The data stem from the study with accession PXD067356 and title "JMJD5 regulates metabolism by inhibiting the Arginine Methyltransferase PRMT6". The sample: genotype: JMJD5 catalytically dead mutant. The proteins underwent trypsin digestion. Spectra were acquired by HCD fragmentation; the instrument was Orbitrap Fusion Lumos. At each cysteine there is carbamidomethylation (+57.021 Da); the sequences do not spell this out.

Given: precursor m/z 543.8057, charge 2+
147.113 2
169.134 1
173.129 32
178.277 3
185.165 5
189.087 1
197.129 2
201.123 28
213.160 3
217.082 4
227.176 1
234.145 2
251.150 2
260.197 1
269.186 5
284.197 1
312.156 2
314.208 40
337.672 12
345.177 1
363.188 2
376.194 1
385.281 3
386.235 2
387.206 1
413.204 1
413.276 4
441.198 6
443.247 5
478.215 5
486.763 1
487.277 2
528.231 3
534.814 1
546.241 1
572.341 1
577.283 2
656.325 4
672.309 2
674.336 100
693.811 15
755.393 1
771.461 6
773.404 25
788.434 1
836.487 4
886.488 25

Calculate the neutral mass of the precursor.
Evaluating 2 × (m/z − 1.00728) gives 1085.597 Da.

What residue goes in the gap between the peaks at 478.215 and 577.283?
The spacing of 99.068 matches valine (V), whose residue mass is 99.068.

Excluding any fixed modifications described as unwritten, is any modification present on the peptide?
Negative.

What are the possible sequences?
SLLVPVDESK [99%]

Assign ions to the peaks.
674.336 y_6, 314.208 b_3, 173.129 a_2, 201.123 b_2, 886.488 y_8, 773.404 y_7, 337.672 y_6^2, 441.198 internal PVDE, 185.165 internal LV-28, 478.215 y_4, 413.276 b_4, 217.082 internal ES, 656.325 y_6-18, 528.231 internal PVDES, 385.281 a_4, 213.160 internal LV, 312.156 internal PVD, 363.188 y_3, 234.145 y_2, 147.113 y_1, 577.283 y_5, 197.129 internal VP, 169.134 internal VP-28, 345.177 y_3-18, 755.393 y_7-18, 227.176 internal LL, 189.087 internal ES-28, 387.206 y_7^2

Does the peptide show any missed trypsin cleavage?
No missed sites.

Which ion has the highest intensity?
The ion y_6 accounts for m/z 674.336: the last 6 residues (PVDESK), charge 1+.

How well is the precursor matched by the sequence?
Against the calculated m/z of 543.8057, the error is 0.0 ppm.